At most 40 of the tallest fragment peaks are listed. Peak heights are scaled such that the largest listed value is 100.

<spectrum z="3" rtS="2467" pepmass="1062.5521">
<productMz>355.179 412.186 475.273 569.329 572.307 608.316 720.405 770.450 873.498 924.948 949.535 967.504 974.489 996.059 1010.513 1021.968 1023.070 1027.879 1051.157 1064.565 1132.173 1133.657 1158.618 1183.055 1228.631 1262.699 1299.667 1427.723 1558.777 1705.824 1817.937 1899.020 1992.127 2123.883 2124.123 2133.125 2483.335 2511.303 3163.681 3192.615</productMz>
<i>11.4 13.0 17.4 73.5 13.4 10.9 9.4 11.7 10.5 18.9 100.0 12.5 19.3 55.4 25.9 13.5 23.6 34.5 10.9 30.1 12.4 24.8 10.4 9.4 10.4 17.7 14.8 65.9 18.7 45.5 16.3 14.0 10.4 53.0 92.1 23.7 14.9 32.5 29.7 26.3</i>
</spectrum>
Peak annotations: 569.33 [y5] | 974.49 [b19++] | 1228.63 [b12] | 1299.67 [b13] | 1427.72 [b15] | 1558.78 [b16] | 1705.82 [b17]
Top candidate: AVLTIDEKGTEAAGAMFLEAIPM(cam)SIPPEVK, probability 0.35 or another sequence or form, probability 0.65
Observed mass: 3184.634 Da

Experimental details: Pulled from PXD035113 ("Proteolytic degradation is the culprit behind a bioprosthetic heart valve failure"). The biological material was derived from Homo sapiens. The proteins underwent trypsin digestion. The instrument used was maXis.